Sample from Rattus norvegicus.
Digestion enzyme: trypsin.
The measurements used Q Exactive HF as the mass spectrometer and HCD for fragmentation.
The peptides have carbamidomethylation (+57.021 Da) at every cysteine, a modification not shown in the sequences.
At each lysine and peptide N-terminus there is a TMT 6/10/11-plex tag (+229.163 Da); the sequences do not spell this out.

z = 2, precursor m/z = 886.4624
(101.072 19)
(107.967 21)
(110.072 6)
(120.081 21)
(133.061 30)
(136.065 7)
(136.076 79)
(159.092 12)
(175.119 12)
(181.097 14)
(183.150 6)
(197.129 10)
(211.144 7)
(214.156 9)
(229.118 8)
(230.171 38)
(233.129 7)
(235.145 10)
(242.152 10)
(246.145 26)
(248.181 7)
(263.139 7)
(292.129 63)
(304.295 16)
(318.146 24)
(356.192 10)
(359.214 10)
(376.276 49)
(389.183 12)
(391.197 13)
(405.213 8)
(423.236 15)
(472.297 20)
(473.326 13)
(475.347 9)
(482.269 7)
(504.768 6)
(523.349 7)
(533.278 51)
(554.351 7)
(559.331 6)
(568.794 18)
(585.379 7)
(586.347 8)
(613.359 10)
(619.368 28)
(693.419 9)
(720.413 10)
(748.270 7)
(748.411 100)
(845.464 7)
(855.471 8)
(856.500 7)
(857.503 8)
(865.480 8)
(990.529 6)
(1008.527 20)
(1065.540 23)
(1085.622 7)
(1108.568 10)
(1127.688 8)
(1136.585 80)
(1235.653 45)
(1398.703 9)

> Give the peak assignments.
133.061	y_1
246.145	y_2
359.214	b_1
472.297	b_2
619.368	b_3
748.411	b_4
845.464	b_5
1008.527	b_6
1065.540	b_7
1136.585	b_8
1235.653	b_9
229.118	y_2-17
356.192	y_3-18
720.413	a_4
214.156	internal QI-28
235.145	internal VY-28
242.152	internal QI
263.139	internal VY
292.129	internal YQ
318.146	internal PYG
389.183	internal PYGA
391.197	internal VYQ
405.213	internal YQI
101.072	Q immonium
120.081	F immonium
136.076	Y immonium
230.171	whole tag

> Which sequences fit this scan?
ELFEPYGAVYQIN (prob. 99%)

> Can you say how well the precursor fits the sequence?
Taking 886.4588 as the calculated m/z, the error equals +4.0 ppm.

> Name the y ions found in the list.
y1 and y2.

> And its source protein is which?
CUGBP Elav-like family member 2 (Celf2, Q792H5), residues 58 to 70.